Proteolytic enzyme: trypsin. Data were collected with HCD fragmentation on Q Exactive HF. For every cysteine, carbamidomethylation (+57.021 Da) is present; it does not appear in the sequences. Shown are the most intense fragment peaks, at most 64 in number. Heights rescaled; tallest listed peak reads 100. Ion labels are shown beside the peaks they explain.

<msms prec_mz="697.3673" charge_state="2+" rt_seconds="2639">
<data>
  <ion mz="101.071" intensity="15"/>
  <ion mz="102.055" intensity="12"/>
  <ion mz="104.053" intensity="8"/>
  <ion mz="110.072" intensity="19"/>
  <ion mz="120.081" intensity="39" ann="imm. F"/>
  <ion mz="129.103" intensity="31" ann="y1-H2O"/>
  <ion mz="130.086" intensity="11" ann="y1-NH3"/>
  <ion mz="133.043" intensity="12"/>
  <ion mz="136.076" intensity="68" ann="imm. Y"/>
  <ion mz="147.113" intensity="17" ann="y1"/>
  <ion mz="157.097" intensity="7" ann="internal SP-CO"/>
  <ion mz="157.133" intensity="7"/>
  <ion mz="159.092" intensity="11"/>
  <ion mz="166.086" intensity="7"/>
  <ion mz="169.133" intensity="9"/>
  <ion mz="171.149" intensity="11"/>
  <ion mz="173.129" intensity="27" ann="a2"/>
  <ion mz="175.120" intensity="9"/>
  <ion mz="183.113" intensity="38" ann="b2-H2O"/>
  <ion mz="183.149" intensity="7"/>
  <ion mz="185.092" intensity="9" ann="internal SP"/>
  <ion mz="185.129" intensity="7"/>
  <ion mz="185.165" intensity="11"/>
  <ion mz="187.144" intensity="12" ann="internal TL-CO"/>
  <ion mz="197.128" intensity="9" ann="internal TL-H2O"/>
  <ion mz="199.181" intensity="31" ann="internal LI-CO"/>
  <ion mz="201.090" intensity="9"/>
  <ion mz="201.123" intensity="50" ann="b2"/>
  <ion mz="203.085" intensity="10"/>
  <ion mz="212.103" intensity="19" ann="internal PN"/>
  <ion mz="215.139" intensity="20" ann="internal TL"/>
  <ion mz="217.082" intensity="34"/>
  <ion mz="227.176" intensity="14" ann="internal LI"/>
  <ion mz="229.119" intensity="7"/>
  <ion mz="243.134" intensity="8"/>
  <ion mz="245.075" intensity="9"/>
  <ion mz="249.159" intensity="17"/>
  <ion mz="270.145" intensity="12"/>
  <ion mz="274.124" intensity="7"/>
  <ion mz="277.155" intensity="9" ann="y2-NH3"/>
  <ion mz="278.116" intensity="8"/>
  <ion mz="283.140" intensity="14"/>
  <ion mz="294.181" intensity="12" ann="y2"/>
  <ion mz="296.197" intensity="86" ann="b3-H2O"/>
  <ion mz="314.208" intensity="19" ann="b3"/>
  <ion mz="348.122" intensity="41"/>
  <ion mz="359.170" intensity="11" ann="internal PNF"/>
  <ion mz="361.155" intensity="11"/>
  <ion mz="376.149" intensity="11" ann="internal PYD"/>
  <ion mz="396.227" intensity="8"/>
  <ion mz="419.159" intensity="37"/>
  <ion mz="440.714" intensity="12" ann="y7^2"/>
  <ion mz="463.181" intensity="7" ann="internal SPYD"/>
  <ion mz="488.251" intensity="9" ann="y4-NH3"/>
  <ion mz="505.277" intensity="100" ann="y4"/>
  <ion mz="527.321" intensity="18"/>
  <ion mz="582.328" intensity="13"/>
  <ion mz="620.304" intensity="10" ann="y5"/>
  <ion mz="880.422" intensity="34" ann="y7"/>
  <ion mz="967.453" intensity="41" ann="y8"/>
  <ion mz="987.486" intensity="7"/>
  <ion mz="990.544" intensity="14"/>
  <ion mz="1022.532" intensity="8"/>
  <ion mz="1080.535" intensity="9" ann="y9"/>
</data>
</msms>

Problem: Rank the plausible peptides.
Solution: VTLISPYDPNFK (fairly high)

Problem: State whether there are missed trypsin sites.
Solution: No missed sites.

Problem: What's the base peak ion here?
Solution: The identity of the m/z 505.277 peak is y4: the last 4 residues (PNFK), charge 1+.

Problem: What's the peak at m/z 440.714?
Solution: The signal at m/z 440.714 corresponds to y7^2, namely the last 7 residues (PYDPNFK), charge 2+.